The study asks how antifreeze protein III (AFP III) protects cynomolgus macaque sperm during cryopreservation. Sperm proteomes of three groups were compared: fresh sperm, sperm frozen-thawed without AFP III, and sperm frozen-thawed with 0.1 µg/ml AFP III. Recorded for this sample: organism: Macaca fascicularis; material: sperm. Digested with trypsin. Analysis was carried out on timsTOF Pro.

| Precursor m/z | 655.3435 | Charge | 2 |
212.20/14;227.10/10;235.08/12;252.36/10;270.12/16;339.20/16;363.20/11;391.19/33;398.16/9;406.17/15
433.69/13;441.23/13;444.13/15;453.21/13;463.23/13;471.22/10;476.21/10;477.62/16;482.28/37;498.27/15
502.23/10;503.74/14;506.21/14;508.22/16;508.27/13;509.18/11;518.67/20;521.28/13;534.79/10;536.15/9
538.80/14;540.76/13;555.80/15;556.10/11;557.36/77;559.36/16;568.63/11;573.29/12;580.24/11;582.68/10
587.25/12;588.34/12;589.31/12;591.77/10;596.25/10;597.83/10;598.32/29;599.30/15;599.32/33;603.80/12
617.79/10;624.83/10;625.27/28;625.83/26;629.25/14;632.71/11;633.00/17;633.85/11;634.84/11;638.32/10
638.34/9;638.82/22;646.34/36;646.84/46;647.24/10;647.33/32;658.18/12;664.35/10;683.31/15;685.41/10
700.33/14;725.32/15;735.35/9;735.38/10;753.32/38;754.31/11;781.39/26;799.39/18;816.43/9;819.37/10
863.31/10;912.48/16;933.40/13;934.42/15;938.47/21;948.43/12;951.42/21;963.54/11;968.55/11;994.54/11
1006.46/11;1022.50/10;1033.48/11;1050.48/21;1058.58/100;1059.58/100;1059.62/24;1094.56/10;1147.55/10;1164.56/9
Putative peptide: NHPEFQPTVIK
Match confidence: very high, 98%
Alternatives: none
Modified residues: none
Formula: C60H92N16O17
Calculated monoisotopic mass: 1308.6826 Da
Error: -7.8 ppm
Backbone bonds with an ion: 6 of 10
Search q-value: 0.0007
Peptide ends: one end was not made by the enzyme
Ions assigned:
557.36	y5
685.41	y6 +Q
1058.58	y9 +PEF
598.32	y10^2 +H
625.27	b5
753.32	b6 +Q
951.42	b8 +PT
476.21	b8^2
1050.48	b9 +V
521.28	y9-17^2
589.31	y10-18^2
235.08	b2-17
933.40	b8-18
725.32	a6
646.34	prec-18^2
646.84	prec-18^2 M+1
1059.58	y9 M+1